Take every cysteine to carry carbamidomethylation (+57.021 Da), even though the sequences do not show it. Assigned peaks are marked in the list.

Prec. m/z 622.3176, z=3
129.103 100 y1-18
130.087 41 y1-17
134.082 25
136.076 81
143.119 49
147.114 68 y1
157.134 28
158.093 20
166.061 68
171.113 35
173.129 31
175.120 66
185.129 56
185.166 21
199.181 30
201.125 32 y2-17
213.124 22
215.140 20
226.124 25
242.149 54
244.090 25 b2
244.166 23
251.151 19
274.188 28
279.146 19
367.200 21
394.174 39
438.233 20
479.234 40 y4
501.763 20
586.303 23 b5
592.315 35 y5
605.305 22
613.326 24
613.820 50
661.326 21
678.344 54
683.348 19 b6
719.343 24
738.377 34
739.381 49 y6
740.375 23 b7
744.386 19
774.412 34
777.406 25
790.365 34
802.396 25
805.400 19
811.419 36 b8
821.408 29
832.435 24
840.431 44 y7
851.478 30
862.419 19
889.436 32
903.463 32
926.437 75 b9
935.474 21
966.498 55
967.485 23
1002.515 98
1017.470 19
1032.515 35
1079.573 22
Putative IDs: {"[Formyl]-SQSVRPGADVTFICTAK": "good"}
Modified residues: formylation on the N-terminus | Calculated monoisotopic mass: 1863.9149 Da | Intensity explained: 27% | Cleavages seen: 11 of 16 | Order not shown by the fragments: S1-Q2, S3-R5, C14-A16

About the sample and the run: The origin of the sample is Homo sapiens. Experimental condition: material: kidney biopsy, formalin-fixed paraffin-embedded; clinical group: focal segmental glomerulosclerosis (children). Cleaved with trypsin. For these measurements the instrument was Q Exactive HF and fragmentation was done by HCD.